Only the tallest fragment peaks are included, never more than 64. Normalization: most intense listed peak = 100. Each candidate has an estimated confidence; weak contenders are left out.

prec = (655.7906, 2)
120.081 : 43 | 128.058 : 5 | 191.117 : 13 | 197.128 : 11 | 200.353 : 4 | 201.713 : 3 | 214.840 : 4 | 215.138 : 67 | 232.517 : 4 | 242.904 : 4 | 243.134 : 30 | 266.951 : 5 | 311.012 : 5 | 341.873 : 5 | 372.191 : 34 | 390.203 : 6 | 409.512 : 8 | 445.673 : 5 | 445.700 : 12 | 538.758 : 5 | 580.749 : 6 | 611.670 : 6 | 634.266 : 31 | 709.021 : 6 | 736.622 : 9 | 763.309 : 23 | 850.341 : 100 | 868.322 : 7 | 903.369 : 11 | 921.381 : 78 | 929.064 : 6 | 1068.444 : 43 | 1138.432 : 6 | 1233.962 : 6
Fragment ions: 634.266 = y6, 763.309 = y7, 850.341 = y8, 921.381 = y9, 1068.444 = y10, 243.134 = b2, 390.203 = b3, 903.369 = y9-H2O, 372.191 = b3-H2O, 215.138 = a2, 120.081 = imm. F
What it could be:
* ELFASEDDEAGK [0.90]
Mods: none | Elemental formula: C55H83N13O24 | Calculated monoisotopic mass: 1309.5674 Da | Mass error: -0.6 ppm | Bonds covered: 5 of 11 | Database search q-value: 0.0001

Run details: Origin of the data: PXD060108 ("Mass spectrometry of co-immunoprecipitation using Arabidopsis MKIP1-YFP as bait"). The sample is from Arabidopsis thaliana. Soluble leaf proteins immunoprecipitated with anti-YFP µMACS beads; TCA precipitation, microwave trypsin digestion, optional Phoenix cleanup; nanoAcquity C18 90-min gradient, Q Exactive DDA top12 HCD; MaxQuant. Sample details: strain: Col-0; extract: anti-YFP co-immunoprecipitate. The protease used was trypsin. Spectra were acquired on Q Exactive. Fragment m/z values are singly charged equivalents where a charge could be assigned, and as recorded otherwise.